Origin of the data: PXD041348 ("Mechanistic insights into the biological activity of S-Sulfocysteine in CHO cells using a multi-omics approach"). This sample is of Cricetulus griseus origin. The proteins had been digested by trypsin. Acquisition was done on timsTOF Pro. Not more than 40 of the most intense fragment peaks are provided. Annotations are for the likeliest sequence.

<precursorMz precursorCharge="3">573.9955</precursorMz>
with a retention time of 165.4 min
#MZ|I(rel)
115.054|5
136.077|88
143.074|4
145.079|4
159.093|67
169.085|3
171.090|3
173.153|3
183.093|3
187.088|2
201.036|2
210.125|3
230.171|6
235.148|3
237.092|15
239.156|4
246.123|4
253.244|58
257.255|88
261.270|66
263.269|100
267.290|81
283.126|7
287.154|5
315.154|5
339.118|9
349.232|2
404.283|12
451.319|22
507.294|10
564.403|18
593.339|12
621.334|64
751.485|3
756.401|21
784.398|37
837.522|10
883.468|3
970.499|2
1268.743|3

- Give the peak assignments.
  451.319 [y1] | 564.403 [y2] | 837.522 [y4] | 404.283 [b1] | 507.294 [b2] | 621.334 [b3] | 784.398 [b4] | 883.468 [b5] | 970.499 [b6] | 593.339 [a3] | 756.401 [a4] | 136.077 [imm Y] | 159.093 [imm W]

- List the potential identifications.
  [TMTpro]-VCNYVSWIK[TMTpro]
Confidence: 99%

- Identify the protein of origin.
  Serine protease 1 (PRSS1, P00760, Bos taurus), residues 232 to 240.

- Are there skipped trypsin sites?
  No missed sites.

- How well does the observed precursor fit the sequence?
  That is an error of -1.6 ppm, since the calculated m/z is 573.9964.

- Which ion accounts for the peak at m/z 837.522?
  m/z 837.522 is y4: the last 4 residues (SWIK), charge 1+.